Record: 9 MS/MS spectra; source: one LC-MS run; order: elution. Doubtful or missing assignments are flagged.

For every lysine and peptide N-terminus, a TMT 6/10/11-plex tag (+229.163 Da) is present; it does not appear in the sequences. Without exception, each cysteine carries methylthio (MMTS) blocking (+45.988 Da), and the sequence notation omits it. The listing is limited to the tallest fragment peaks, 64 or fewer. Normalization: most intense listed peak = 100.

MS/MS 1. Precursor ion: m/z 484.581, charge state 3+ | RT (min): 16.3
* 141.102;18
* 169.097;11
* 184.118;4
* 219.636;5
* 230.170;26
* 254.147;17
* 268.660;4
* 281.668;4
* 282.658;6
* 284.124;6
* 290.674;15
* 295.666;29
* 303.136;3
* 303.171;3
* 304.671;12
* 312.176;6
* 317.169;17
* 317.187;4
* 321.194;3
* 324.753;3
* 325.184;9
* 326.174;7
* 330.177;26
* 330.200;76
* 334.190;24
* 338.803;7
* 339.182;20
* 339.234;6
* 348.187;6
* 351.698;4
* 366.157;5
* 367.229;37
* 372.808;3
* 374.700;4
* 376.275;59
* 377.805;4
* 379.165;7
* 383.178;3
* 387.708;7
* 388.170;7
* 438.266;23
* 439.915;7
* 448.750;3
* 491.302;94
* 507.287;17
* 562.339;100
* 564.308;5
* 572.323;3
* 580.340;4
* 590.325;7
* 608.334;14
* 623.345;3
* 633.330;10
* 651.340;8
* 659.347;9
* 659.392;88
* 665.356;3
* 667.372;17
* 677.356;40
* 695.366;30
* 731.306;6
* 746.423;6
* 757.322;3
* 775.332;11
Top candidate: HAS(+79.97)TSPADK
Match probability: 0.99
Formula: C53[13C]8H101N14[15N]2O22P
Protein's organism: Mus musculus
Interpreted peaks: int PA-CO 141.10; int PA 169.10; b_1^2 184.12; b_2^2 219.64; tag ion 230.17; b_3-H3PO4^2 254.15; int PAD 284.12; b_3^2 303.14; b_4-H3PO4^2 304.67; y_4-H2O^2 321.19; y_4^2 330.20; a_1 339.23; b_5-H3PO4^2 348.19; b_1 367.23; y_1 376.28; b_5-H2O^2 388.17; b_2 438.27; y_2 491.30; b_3-H3PO4 507.29; y_3 562.34; b_4-H3PO4 608.33; y_4 659.39; b_5-H3PO4 695.37; y_5 746.42; b_5-H2O 775.33

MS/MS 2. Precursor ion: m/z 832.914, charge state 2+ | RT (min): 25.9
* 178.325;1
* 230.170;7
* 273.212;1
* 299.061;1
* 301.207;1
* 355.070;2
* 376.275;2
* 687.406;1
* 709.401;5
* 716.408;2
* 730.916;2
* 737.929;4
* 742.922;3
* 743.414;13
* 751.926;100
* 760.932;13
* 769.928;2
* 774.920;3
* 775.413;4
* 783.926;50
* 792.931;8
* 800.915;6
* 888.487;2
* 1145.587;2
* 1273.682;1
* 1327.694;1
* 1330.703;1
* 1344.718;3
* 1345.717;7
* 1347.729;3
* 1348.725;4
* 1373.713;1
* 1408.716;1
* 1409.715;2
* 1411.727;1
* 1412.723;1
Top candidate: AFS(+79.97)RENM(+15.99)QK
Match probability: 0.90
Formula: C62[13C]8H116N17[15N]2O23PS
Protein's organism: Mus musculus
Interpreted peaks: tag ion 230.17; a_1 273.21; b_1 301.21; y_1 376.28; parent-H3PO4^2 783.93; parent-CH4SO^2 800.92

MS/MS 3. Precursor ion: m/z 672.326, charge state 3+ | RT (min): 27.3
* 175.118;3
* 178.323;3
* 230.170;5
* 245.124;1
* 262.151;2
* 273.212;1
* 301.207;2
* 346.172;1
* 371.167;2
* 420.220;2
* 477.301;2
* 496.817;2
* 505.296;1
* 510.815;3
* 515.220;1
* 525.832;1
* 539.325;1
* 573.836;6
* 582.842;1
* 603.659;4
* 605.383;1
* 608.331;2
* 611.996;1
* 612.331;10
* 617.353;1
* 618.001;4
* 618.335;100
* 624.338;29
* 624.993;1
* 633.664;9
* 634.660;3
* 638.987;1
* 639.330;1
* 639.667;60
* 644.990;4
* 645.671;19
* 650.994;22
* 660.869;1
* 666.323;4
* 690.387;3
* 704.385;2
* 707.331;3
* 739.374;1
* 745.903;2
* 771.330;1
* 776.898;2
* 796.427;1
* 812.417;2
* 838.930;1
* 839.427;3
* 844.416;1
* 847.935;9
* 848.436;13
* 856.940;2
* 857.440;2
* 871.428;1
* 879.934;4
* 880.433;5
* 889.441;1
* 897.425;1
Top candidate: AGFGTKGS(+79.97)SSSM(+15.99)TSR
Match probability: 0.95
Formula: C74[13C]8H138N21[15N]2O31PS
Protein's organism: Mus musculus
Interpreted peaks: y_1 175.12; tag ion 230.17; y_2-NH3 245.12; y_2 262.15; a_1 273.21; b_1 301.21; y_3-NH3 346.17; a_3 477.30; b_3 505.30; b_6^2 510.82; b_7^2 539.33; b_8-H3PO4^2 573.84; b_9-H3PO4^2 617.35; parent-H3PO4^3 639.67; parent-CH4SO^3 650.99; b_10-H3PO4^2 660.87; parent-H2O^3 666.32; b_11-H3PO4^2 704.39; y_7-CH4SO 707.33; y_7 771.33

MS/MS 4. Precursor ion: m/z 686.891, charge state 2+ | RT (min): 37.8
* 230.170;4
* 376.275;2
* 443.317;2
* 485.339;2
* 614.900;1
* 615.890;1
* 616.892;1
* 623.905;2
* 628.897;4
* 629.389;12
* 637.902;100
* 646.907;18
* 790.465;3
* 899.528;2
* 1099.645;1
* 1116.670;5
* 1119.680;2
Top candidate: VRPT(+79.97)FSK
Match probability: 0.45
Other contenders: VRPTFS(+79.97)K 0.45
The fragments leave the site open.
Protein's organism: Mus musculus
Interpreted peaks for the first candidate: tag ion 230.17; y_1 376.28; b_2 485.34; parent-H3PO4^2 637.90; y_5-H3PO4 790.47; b_6-H3PO4 899.53

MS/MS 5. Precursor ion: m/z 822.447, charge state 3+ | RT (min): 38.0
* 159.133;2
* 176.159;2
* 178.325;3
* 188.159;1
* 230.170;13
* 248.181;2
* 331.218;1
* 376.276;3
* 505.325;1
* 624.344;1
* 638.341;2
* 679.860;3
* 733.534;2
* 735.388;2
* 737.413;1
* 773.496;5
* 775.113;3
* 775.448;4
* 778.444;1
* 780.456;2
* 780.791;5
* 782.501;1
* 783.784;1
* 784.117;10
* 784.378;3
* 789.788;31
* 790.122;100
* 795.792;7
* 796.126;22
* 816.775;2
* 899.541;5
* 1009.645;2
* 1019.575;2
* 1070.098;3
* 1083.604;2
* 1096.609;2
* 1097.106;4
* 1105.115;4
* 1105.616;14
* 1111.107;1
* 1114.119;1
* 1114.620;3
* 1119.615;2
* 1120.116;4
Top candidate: TTSTLQREET(+79.97)FEKK
Match probability: 0.65
Other contenders: TTS(+79.97)TLQREETFEKK 0.10; TT(+79.97)STLQREETFEKK 0.05; none of these 0.20
The fragments leave the site open.
Protein's organism: Mus musculus
Interpreted peaks for the first candidate: tag ion 230.17; b_1 331.22; y_1 376.28; y_4^2 505.33; b_9^2 638.34; b_10-H3PO4^2 679.86; y_2 733.53; parent-H3PO4^3 789.79; parent-NH3^3 816.78; y_4 1009.65

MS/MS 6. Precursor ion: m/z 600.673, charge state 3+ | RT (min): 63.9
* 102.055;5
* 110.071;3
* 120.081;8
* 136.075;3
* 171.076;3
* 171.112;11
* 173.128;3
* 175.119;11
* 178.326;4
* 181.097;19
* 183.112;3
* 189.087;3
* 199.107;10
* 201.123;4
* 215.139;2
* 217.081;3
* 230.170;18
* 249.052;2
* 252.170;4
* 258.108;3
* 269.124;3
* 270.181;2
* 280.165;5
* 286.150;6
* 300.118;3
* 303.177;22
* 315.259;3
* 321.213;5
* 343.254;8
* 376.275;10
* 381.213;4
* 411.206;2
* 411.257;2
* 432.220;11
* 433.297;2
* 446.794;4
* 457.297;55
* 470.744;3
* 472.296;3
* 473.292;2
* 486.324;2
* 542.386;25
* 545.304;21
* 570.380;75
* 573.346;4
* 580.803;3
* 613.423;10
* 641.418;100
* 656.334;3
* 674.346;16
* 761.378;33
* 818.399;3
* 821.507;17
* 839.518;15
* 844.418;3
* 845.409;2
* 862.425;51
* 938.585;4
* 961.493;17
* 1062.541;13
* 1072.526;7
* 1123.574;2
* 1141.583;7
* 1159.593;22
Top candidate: LNLAPTVTSELEQR
Match probability: 0.99
Formula: C75[13C]4H135N20[15N]O26
Protein's organism: Mus musculus
Interpreted peaks: immonium E 102.06; int TS-H2O 171.08; int PT-CO 171.11; int TV-CO 173.13; y_1 175.12; int PT-H2O 181.10; int TV-H2O 183.11; int TS 189.09; int PT 199.11; int TV 201.12; int SE 217.08; tag ion 230.17; int EQ 258.11; y_2-NH3 286.15; y_2 303.18; a_1 315.26; b_1 343.25; y_3 432.22; b_2 457.30; a_3 542.39; y_4 545.30; b_3 570.38; a_4 613.42; b_4 641.42; y_5-H2O 656.33; y_5 674.35; y_6 761.38; b_6-H2O 821.51; b_6 839.52; y_7-H2O 844.42; y_7 862.43; b_7 938.59; y_8 961.49; y_9 1062.54; y_10-H2O 1141.58; y_10 1159.59

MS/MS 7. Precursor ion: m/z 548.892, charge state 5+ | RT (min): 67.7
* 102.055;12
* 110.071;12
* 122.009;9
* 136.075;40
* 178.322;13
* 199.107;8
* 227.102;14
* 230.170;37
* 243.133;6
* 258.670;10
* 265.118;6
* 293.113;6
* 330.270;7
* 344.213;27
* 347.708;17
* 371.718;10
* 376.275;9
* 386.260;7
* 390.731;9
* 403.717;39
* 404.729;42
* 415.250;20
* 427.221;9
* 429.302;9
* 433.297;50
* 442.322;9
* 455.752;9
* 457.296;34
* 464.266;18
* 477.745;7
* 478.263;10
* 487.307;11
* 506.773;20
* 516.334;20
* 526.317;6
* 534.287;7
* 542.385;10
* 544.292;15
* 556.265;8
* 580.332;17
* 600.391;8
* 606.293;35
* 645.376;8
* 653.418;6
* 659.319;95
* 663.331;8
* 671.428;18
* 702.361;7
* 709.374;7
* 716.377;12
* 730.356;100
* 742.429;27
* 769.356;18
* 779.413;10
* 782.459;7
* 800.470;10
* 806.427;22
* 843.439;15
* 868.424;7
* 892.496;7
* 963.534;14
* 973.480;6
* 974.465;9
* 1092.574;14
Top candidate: VLHDHIAY(+79.97)RYEVLEM(+15.99)IGK
Match probability: 0.30
Other contenders: VLHDHIAYRY(+79.97)EVLEM(+15.99)IGK 0.30; NAENAIEALKEYEPEM(+15.99)GK with an M+1 precursor 0.20; none of these 0.20
Interpreted peaks for the first candidate: immonium E 102.06; immonium H 110.07; immonium Y 136.08; tag ion 230.17; b_4^2 347.71; y_1 376.28; y_2 433.30; b_2 442.32

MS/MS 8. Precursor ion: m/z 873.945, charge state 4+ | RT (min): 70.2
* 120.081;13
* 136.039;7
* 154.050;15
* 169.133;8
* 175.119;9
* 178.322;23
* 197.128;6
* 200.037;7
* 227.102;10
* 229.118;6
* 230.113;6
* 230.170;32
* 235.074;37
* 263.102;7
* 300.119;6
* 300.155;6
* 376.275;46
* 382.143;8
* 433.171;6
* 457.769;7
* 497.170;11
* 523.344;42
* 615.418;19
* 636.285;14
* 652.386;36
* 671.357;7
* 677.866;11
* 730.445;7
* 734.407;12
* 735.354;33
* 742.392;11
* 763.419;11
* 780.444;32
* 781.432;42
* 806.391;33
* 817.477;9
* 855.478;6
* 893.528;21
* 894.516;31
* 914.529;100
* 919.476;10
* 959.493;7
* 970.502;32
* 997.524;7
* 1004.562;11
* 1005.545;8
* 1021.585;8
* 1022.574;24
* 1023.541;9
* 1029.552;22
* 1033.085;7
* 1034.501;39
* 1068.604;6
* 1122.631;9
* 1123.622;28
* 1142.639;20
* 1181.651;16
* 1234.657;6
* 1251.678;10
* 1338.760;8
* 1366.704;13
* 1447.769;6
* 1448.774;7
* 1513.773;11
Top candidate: DM(+15.99)GSVALDPEAGKGNAS(+79.97)PVLDPSDLILTR
Match probability: 0.90
Formula: C141[13C]8H249N36[15N]2O53PS
Protein's organism: Mus musculus
Interpreted peaks: y_1 175.12; tag ion 230.17; int DPS 300.12; int ALD 300.16; y_8^2 457.77; y_5 615.42; b_4 636.29; b_5-CH4SO 671.36; y_6 730.45; b_5 735.35; b_6-CH4SO 742.39; b_6 806.39; y_7 817.48; b_7-CH4SO 855.48; y_8 914.53; b_7 919.48; b_8-CH4SO 970.50; y_9 1029.55; b_8 1034.50; y_10 1142.64; y_12 1338.76

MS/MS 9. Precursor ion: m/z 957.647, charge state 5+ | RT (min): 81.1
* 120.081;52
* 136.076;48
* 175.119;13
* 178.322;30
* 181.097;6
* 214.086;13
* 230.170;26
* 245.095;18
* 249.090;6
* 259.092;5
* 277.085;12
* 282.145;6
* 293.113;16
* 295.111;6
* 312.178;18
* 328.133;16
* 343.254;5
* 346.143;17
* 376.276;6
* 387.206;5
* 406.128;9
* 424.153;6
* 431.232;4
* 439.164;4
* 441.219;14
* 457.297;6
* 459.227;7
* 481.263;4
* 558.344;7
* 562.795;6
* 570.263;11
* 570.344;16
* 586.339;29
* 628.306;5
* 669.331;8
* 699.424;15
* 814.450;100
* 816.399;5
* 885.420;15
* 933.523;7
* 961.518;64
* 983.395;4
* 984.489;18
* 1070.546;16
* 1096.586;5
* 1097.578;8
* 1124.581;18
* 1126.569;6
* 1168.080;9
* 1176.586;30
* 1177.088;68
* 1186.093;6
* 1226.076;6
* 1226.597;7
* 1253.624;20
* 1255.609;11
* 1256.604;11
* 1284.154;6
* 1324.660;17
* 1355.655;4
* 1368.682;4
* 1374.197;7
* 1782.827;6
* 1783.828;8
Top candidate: LNEIDFYEAFM(+15.99)EEPM(+15.99)TIPDKPNSEEEIVS(+79.97)FVEEHR
Match probability: 0.99
Formula: C203[13C]8H318N45[15N]2O73PS2
Protein's organism: Mus musculus
Interpreted peaks: immonium F 120.08; immonium Y 136.08; y_1 175.12; tag ion 230.17; int PM(+15.99) 245.10; int M(+15.99)T 249.09; int EE 259.09; int M(+15.99)E 277.09; int YE 293.11; int FM(+15.99) 295.11; y_2 312.18; int PM(+15.99)T-H2O 328.13; b_1 343.25; int PM(+15.99)T 346.14; int M(+15.99)EE 406.13; int FM(+15.99)E 424.15; y_3 441.22; b_2 457.30; int PM(+15.99)TI 459.23; a_3 558.34; y_4 570.26; int PDK 570.34; b_3 586.34; y_5 669.33; b_4 699.42; b_5 814.45; y_6 816.40; y_7-H3PO4 885.42; a_6 933.52; b_6 961.52; y_7 983.40; y_8-H3PO4 984.49; y_16-H3PO4^2 1070.55; a_7 1096.59; y_9-H3PO4 1097.58; b_7 1124.58; y_18-H3PO4^2 1176.59; y_18-H3PO4^2 isotope 1177.09; b_8 1253.62; b_9 1324.66; y_11-H3PO4 1355.66; y_15-H3PO4 1782.83; y_15-H3PO4 isotope 1783.83

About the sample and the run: The sample under study is from Mus musculus. Experimental condition: strain: C57BL/6J; material: quadriceps muscle; extract: TiO2 phosphopeptide enrichment (acetyl-lysine flow-through); sex: female; mixed groups: young, aged, aged + Corylin, pooled reference. Digested with trypsin. Measurements were performed with Orbitrap Fusion Lumos as the instrument.